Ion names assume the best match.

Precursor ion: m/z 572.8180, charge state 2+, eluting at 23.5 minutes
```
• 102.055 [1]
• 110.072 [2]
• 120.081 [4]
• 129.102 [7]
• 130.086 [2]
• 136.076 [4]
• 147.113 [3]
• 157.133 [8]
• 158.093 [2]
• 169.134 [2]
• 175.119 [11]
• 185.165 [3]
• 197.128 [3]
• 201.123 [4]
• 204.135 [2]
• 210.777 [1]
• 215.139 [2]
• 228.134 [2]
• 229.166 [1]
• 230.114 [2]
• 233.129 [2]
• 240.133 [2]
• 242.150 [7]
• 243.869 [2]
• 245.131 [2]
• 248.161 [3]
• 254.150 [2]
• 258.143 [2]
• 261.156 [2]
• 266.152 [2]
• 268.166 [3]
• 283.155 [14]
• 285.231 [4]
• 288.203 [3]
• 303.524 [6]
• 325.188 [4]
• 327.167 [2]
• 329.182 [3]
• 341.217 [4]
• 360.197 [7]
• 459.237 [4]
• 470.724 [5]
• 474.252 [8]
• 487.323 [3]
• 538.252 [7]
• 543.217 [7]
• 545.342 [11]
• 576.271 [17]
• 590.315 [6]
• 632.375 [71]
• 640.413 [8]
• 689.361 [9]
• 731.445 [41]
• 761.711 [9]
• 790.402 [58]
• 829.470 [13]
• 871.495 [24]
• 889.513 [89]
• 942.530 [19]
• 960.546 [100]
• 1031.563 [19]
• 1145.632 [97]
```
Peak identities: y(1) +R = 175.119, y(3) +AN = 360.197, y(5) +TD = 576.271, y(6) +I = 689.361, y(7) +T = 790.402, y(10) +GAL = 1031.563, b(3) +LGA = 242.150, y(1)-NH3 = 158.093
Interpretation: LGALTITDANR
P(correct): 0.99
Mods: none
Formula: C48H85N15O17
Cleavages seen: 7 of 10
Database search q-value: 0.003
Source protein: Uncharacterized protein (CHLRE_04g218100v5, A8ISN1)
Organism: Chlamydomonas reinhardtii
Measured neutral mass: 1143.621 Da
Further peaks fit a co-eluting peptide: LAAGTVSASVLR [z=2] - y(2) = 288.203, y(5) = 545.342, y(6) = 632.375, y(7) = 731.445, y(9) = 889.513, y(10) = 960.546

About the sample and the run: The sample comes from Chlamydomonas reinhardtii. Conditions of this sample: material: cells, membrane-enriched pellet; treatment: UV-B; time: 16 h; medium: High Salt Medium. The digest was prepared with trypsin. Mass spectrometer: Q Exactive HF.